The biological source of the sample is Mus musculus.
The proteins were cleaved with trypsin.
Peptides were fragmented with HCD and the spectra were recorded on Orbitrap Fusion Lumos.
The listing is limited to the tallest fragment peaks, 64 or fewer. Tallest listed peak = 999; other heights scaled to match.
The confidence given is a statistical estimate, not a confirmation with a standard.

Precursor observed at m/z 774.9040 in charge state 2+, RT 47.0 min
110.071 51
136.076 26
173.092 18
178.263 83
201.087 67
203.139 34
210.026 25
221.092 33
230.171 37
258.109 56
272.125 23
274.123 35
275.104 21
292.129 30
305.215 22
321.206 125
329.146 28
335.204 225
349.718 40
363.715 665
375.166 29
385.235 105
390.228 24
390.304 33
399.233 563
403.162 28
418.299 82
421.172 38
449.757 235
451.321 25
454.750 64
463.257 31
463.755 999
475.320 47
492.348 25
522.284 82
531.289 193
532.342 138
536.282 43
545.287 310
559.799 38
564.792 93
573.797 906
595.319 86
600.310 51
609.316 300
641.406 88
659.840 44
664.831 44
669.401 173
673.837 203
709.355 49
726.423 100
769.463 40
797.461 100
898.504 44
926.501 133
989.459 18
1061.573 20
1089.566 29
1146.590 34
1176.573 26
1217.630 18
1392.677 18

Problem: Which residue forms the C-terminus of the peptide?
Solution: L/I = leucine or isoleucine.

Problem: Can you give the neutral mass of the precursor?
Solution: 1547.793 Da, the result of (m/z minus 1.00728) times 2.

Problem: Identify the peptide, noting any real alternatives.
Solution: [+304.2071]-IGGHGAEYGAEAL (confidence 0.99)

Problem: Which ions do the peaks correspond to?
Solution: {"Imm-H": 110.07, "Imm-Y": 136.08, "internal-AE-CO": 173.09, "internal-AE": 201.09, "y2": 203.14, "internal-YG": 221.09, "internal-GAE": 258.11, "internal-AEA": 272.13, "internal-YGA": 292.13, "intact tag": 305.22, "internal-GAEA": 329.15, "b6-H2O(2+)": 390.23, "a1": 390.30, "b6(2+)": 399.23, "b1": 418.30, "internal-GAEY": 421.17, "b7-H2O(2+)": 454.75, "b7(2+)": 463.76, "b2": 475.32, "b3": 532.34, "b8-H2O(2+)": 536.28, "b8(2+)": 545.29, "b9-H2O(2+)": 564.79, "b9(2+)": 573.80, "b10-H2O(2+)": 600.31, "b10(2+)": 609.32, "a4": 641.41, "b11-H2O(2+)": 664.83, "b4": 669.40, "b11(2+)": 673.84, "b12(2+)": 709.36, "b5": 726.42, "a6": 769.46, "b6": 797.46, "a7": 898.50, "b7": 926.50, "a8": 1061.57, "b8": 1089.57, "b9": 1146.59, "b10": 1217.63}